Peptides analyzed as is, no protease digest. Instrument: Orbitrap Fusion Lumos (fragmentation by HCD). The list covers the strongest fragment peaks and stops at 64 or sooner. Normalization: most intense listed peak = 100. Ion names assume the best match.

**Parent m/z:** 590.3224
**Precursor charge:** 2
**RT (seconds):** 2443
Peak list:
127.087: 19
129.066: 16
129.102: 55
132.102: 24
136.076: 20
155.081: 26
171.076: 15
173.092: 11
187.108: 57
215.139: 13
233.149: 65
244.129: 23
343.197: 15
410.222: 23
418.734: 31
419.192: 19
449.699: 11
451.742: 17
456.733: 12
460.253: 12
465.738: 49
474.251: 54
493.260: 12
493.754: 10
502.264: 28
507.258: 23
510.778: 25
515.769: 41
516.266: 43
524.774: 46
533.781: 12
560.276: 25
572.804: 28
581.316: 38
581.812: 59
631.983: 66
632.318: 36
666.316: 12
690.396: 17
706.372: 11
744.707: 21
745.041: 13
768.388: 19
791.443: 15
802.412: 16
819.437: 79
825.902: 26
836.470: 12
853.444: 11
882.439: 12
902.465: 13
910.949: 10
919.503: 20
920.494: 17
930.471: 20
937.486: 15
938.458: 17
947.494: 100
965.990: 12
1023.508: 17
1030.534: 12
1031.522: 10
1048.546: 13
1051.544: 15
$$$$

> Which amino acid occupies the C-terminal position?
Leucine or isoleucine, L/I.

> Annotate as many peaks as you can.
132.102 is y1 +L, 233.149 is y2 +T, 938.458 is y7, 1051.544 is y8 +I, 690.396 is b5, 819.437 is b6 +E, 410.222 is b6^2, 947.494 is b7 +Q, 474.251 is b7^2, 1048.546 is b8 +T, 524.774 is b8^2, 215.139 is y2-H2O, 343.197 is y3-H2O, 802.412 is b6-NH3, 930.471 is b7-NH3, 465.738 is b7-NH3^2, 1030.534 is b8-H2O, 1031.522 is b8-NH3, 515.769 is b8-H2O^2, 516.266 is b8-NH3^2, 791.443 is a6, 919.503 is a7, 581.316 is parent-H2O^2, 581.812 is parent-NH3^2, 136.076 is Imm-Y

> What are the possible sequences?
KIREYEQTL (0.99)

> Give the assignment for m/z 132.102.
Ion y1 is the peak at m/z 132.102: the last residue (L), charge 1+.

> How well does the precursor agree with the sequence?
The error is +0.6 ppm relative to the theoretical m/z of 590.3220.